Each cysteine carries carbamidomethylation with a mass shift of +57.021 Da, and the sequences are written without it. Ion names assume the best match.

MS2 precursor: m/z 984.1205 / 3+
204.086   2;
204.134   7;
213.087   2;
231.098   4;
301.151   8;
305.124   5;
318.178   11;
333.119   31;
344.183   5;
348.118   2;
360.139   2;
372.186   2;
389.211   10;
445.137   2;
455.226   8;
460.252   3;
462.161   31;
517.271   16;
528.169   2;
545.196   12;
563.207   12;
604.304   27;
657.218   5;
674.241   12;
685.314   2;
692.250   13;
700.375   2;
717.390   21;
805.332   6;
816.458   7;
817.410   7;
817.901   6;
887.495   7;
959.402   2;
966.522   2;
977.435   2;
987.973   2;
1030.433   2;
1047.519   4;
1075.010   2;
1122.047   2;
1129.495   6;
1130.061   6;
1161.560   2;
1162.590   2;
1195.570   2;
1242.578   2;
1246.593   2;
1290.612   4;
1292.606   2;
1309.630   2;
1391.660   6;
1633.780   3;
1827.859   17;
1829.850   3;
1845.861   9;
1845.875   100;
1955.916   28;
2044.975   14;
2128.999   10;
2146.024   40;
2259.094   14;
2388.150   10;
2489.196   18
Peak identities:
| m/z | ion |
|---|---|
| 204.134 | y2 |
| 213.087 | internal PD |
| 231.098 | internal ET |
| 301.151 | y3-17 |
| 305.124 | a2 |
| 318.178 | y3 |
| 333.119 | b2 |
| 344.183 | internal TEI |
| 348.118 | internal W(diox)E |
| 360.139 | internal ETE |
| 372.186 | y4-17 |
| 389.211 | y4 |
| 445.137 | b3-17 |
| 455.226 | internal PDGGK |
| 460.252 | y5 |
| 462.161 | b3 |
| 517.271 | y6 |
| 545.196 | b4-18 |
| 563.207 | b4 |
| 604.304 | y7 |
| 674.241 | b5-18 |
| 692.250 | b5 |
| 717.390 | y8 |
| 805.332 | b6 |
| 816.458 | y9 |
| 817.410 | y17^2 |
| 887.495 | y10 |
| 959.402 | b8-18 |
| 977.435 | b8 |
| 1047.519 | y11 |
| 1130.061 | y23^2 |
| 1161.560 | y12 |
| 1290.612 | y13 |
| 1309.630 | y26^2 |
| 1391.660 | y14 |
| 1633.780 | y17 |
| 1827.859 | y19-18 |
| 1845.875 | y19 |
| 1955.916 | y20-18 |
| 2044.975 | y21 |
| 2128.999 | y22-17 |
| 2146.024 | y22 |
| 2259.094 | y23 |
| 2388.150 | y24 |
| 2489.196 | y25 |
Plausible peptides:
* NW(diox)ETEITAQPDGGKTENCAVLSGAANGK - 90%
Modified residues: dioxidation on W2 | Formula: C121H192N36O48S | Theoretical neutral mass: 2949.3410 Da | Error: -0.5 ppm | Protein: Tetranectin (CLEC3B, P05452) | Protein's organism: Homo sapiens | Neutral mass: 2949.340 Da

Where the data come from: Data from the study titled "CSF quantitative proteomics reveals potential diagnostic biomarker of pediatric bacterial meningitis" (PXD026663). In terms of species, the sample is from Homo sapiens. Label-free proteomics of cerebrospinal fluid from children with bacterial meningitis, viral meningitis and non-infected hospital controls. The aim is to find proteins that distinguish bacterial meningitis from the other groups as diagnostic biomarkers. The sample: material: cerebrospinal fluid. The digesting enzyme was trypsin. Instrument of acquisition: Q Exactive. Fragments with a clear isotope pattern were recalculated as singly charged ions.